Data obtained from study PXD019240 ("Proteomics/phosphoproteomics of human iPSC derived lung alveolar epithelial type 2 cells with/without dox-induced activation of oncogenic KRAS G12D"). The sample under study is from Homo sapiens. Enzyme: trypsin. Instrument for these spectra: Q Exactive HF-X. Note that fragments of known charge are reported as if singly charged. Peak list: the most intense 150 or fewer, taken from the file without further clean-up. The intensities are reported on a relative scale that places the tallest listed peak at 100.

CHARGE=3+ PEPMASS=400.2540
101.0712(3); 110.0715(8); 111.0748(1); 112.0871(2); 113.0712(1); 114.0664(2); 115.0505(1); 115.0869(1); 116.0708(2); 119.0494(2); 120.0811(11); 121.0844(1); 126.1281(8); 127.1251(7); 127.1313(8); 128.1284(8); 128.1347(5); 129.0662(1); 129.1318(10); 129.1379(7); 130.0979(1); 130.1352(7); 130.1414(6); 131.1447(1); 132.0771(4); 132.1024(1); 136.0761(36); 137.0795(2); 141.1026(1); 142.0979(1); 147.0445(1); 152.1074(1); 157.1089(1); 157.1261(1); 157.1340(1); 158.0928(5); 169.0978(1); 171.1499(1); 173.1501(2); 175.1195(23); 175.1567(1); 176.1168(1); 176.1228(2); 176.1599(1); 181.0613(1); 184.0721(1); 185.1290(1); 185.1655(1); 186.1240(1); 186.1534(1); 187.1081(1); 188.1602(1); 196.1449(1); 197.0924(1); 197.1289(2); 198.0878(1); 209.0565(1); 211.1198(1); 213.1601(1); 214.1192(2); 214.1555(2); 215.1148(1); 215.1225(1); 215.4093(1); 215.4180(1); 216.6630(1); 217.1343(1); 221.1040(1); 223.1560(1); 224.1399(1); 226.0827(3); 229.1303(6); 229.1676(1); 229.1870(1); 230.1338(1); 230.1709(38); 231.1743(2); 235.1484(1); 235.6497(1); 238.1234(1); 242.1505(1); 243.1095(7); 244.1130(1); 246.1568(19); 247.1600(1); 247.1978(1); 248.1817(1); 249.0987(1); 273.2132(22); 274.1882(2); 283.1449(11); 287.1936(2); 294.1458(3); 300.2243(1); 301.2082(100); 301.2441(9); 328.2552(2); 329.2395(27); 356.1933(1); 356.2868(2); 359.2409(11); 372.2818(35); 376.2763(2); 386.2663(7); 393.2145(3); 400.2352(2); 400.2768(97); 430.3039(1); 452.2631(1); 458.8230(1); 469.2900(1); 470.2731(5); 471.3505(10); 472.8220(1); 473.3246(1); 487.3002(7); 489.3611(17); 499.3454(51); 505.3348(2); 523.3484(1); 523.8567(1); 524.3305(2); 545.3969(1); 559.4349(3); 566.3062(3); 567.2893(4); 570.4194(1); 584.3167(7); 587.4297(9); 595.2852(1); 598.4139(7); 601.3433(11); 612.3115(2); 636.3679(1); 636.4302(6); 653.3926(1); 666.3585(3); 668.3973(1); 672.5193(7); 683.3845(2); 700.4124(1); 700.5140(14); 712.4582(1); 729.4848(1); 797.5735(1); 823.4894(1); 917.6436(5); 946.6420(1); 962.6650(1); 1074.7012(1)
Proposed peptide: (tmt)-VAVVNQIAR, 0.99
Precursor mass error: +0.4 ppm | Bond coverage: 7 of 8 | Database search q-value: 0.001 | Protein match: Spectrin beta chain, non-erythrocytic 1 (SPTBN1, Q01082) | Precursor neutral mass: 1197.740 Da | Residues the ladder does not order: A2-V3
Fragment ions: 499.35 [b3], 230.17 [tag ion], 372.28 [a2], 329.24 [b1], 175.12 [y1], 246.16 [y2], 601.34 [y5], 359.24 [y3], 471.35 [a3], 129.13 [reporter ion], 301.24 [a1], 126.13 [reporter ion], 128.13 [reporter ion], 127.13 [reporter ion], 127.13 [reporter ion], 598.41 [b4], 487.30 [y4], 129.14 [reporter ion], 584.32 [y5-NH3], 130.14 [reporter ion], 130.14 [reporter ion], 229.13 [y2-NH3], 158.09 [y1-NH3], 470.27 [y4-NH3], 128.13 [reporter ion], 101.07 [Q immonium], 112.09 [R-NH3 immonium], 231.17 [tag ion iso1], 176.12 [y1 iso1], 683.38 [y6-NH3], 712.46 [b5], 356.19 [int(NQI)], 700.41 [y6], 247.16 [y2 iso1], 469.29 [y4-H2O], 823.49 [b6-NH3], 570.42 [a4], 157.11 [y1-H2O], 230.13 [y2-NH3 iso1], 131.14 [reporter ion]